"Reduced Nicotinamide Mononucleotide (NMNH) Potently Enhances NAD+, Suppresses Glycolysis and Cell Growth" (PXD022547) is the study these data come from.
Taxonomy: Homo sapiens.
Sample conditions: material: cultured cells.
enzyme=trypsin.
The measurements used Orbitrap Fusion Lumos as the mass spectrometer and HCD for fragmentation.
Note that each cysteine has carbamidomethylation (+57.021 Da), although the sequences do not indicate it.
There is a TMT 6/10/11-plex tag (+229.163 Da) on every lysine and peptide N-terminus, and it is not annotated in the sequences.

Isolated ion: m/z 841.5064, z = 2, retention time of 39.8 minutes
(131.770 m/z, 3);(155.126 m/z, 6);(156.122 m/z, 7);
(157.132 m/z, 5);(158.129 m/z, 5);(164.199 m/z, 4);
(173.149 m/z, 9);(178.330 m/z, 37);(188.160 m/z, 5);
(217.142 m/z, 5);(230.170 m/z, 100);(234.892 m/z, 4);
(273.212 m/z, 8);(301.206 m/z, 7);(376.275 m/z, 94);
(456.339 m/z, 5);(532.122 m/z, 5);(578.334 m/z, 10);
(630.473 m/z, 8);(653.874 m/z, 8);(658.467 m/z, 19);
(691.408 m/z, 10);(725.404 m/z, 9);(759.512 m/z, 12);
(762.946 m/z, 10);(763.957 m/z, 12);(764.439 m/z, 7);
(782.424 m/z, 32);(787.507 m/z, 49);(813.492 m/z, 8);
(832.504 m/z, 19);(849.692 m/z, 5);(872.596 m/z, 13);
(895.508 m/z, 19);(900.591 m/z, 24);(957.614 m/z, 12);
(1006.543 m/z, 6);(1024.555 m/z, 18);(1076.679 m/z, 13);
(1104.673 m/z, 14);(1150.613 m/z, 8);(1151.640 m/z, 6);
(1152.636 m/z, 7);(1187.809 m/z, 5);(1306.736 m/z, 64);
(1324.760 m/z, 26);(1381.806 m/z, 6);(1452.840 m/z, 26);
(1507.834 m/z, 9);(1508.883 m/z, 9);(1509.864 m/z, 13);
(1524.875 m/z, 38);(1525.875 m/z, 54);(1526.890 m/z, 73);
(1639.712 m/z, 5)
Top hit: AKEIGFSDK (99%)
Modifications: only the fixed ones
Theoretical neutral mass: 1681.0019 Da
Precursor error: -2.2 ppm
Backbone bonds with an ion: 7 of 8
Protein's organism: Homo sapiens
Ion assignments: 376.28 [y1] | 578.33 [y3] | 725.40 [y4] | 782.42 [y5] | 895.51 [y6] | 1024.56 [y7] | 1381.81 [y8] | 691.41 [y8^2] | 301.21 [b1] | 658.47 [b2] | 787.51 [b3] | 900.59 [b4] | 957.61 [b5] | 1104.67 [b6] | 1306.74 [b8] | 653.87 [b8^2] | 1006.54 [y7-H2O] | 273.21 [a1] | 630.47 [a2] | 759.51 [a3] | 872.60 [a4] | 1076.68 [a6] | 832.50 [prec-H2O^2] | 230.17 [cleaved tag]